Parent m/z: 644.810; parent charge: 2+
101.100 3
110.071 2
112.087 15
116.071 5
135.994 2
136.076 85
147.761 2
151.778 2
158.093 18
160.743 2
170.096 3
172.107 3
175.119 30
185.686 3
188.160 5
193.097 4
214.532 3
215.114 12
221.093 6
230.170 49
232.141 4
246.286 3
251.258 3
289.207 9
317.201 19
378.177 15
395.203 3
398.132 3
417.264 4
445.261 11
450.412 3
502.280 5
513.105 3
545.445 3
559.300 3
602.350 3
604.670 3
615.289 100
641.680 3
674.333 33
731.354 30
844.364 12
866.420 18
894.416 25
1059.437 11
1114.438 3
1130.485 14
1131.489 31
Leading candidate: [TMT6plex]-SQGGDGYYGR
Assignment confidence: 99%
Molecular formula: C52[13C]4H82N15[15N]O19
Share of listed intensity explained: 81%
Cleavages seen: 9 of 9
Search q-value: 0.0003
Precursor neutral mass: 1287.605 Da
Stretches of unproven order: none
Ions assigned:
112.09  imm R-17
136.08  imm Y
158.09  y1-17
175.12  y1
193.10  internal GY-28
215.11  y2-17
221.09  internal GY
230.17  whole tag
232.14  y2
289.21  a1
317.20  b1
378.18  y3-17
395.20  y3
417.26  a2
445.26  b2
502.28  b3
559.30  b4
615.29  y5
674.33  b5
731.35  b6
844.36  y8
866.42  a7
894.42  b7

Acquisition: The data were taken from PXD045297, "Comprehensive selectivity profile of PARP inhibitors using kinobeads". Origin (species): Homo sapiens. Sample conditions: material: lysate mix of HEK293, K-562, HepG2 cells and placenta; method: kinobeads pull-down, TMT labelled. The protease used was trypsin.